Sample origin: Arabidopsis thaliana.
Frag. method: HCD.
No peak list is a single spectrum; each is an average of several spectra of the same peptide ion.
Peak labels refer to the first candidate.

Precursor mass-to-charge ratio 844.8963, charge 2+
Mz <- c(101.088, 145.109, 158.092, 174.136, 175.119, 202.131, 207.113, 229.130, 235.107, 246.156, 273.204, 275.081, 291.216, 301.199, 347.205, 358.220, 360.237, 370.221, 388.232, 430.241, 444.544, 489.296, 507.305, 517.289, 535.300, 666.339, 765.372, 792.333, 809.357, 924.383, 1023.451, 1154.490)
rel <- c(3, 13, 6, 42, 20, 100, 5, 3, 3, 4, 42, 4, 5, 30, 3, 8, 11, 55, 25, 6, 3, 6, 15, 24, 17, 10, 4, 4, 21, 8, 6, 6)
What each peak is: 175.119 is y1 +R | 246.156 is y2 +A | 347.205 is y3 +T | 809.357 is y7 | 924.383 is y8 +D | 1023.451 is y9 +V | 202.131 is b1 +(itraq4)-G | 301.199 is b2 +V | 388.232 is b3 +S | 535.300 is b4 +F | 666.339 is b5 +M | 158.092 is y1-NH3 | 229.130 is y2-NH3 | 430.241 is y4-H2O | 792.333 is y7-NH3 | 370.221 is b3-H2O | 517.289 is b4-H2O | 174.136 is a1 | 273.204 is a2 | 360.237 is a3 | 507.305 is a4 | 207.113 is internal SF-CO | 235.107 is internal SF | 275.081 is internal NC(cam) | 145.109 is tag ion
Candidate: (itraq4)-GVSFMVDNC(cam)STTAR [95%]
Mods: an iTRAQ 4-plex tag on the N-terminus and carbamidomethylation on C9
Calculated mass: 1687.7780 Da
Bonds covered: 10 of 13
Protein match: Ketol-acid reductoisomerase, chloroplastic (At3g58610, Q05758)
Order not shown by the fragments: N8-T11